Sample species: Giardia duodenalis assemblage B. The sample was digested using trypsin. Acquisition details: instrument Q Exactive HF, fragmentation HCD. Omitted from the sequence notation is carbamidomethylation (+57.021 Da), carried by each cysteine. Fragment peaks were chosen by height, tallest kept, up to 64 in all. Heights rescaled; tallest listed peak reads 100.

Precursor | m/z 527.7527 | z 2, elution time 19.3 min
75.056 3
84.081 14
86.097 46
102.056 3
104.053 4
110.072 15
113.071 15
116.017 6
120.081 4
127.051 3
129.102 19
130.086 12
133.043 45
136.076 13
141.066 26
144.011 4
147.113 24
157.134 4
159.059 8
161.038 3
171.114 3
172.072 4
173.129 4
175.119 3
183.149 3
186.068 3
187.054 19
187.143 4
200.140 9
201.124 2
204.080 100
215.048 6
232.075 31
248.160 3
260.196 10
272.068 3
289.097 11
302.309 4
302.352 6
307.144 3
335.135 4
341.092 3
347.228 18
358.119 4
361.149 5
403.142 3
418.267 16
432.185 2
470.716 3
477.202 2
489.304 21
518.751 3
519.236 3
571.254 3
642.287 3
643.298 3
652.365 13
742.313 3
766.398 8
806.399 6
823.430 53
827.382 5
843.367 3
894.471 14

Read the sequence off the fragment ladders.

Neutral precursor mass: 1053.491 Da, from m/z 527.7527 at charge 2+.

y series, read from the C-terminus, starting from water plus a proton (19.018):
y1 147.113: +128.095 = K
y2 260.196: +113.083 = L/I
y3 347.228: +87.032 = S
y4 418.267: +71.039 = A
y5 489.304: +71.037 = A
y6 652.365: +163.061 = Y
y8 823.430: +171.065 = a gap, perhaps G + N
y9 894.471: +71.041 = A
MH+ exceeds the last y ion by 160.03, corresponding to C(+57.02)

For the b series, read from the N-terminus and start from a proton (1.007):
b2 232.075: +231.068 = a gap, perhaps A + C(+57.02)
b3 289.097: +57.022 = G
b4 403.142: +114.045 = N

The matching peptide is CAGNYAASLK; 1053.491 Da is its calculated mass. The ladders do not distinguish L from I.

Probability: 99%
Peak identities: 84.081 [imm(K-17)]; 86.097 [imm(L/I)]; 129.102 [y1-18]; 130.086 [y1-17]; 133.043 [a1]; 136.076 [imm(Y)]; 147.113 [y1]; 172.072 [internal-GN]; 173.129 [internal-SL-28]; 201.124 [internal-SL]; 204.080 [a2]; 232.075 [b2]; 260.196 [y2]; 289.097 [b3]; 335.135 [internal-GNY]; 347.228 [y3]; 403.142 [b4]; 418.267 [y4]; 489.304 [y5]; 518.751 [precursor-18^2]; 519.236 [precursor-17^2]; 652.365 [y6]; 806.399 [y8-17]; 823.430 [y8]; 894.471 [y9]